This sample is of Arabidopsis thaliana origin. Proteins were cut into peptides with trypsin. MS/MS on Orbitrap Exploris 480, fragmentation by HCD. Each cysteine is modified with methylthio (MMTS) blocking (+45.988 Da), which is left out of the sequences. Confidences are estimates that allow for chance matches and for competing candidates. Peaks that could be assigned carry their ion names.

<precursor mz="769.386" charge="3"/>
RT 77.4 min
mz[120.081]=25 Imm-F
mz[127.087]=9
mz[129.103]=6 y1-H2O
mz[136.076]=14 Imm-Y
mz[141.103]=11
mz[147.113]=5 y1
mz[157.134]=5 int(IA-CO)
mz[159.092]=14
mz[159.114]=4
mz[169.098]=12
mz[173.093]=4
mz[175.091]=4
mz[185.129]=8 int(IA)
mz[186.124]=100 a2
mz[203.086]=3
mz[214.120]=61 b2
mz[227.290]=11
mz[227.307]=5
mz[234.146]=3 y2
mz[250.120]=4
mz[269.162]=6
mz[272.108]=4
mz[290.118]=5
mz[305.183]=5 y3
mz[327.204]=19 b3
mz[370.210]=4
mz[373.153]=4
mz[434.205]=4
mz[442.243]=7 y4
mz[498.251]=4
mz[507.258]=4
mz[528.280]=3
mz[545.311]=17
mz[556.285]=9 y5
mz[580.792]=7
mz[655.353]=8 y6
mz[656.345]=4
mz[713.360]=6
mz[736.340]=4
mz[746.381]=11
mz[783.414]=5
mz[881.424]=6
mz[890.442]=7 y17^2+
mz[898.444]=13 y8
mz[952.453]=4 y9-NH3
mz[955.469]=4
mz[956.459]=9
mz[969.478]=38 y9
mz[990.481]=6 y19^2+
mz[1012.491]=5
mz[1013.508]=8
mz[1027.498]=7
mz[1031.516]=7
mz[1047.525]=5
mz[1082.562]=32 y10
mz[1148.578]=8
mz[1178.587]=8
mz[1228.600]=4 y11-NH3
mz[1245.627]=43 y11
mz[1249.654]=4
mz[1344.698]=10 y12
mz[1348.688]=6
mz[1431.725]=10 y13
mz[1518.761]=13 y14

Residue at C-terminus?
K, that is, lysine.

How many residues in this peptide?
22 residues in total.

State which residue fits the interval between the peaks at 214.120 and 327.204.
The interval measures 113.084 and matches leucine or isoleucine (L/I), residue mass 113.084.

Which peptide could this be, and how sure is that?
* NVIAEGGFSSVYLAQDVNHASK (prob. 0.99)

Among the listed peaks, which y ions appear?
y1, y2, y3, y4, y5, y6, y8, y9, y10, y11, y12, y13, y14, y17 and y19.

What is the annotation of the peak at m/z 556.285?
m/z 556.285 corresponds to y5, i.e. the last 5 residues (NHASK), charge 1+.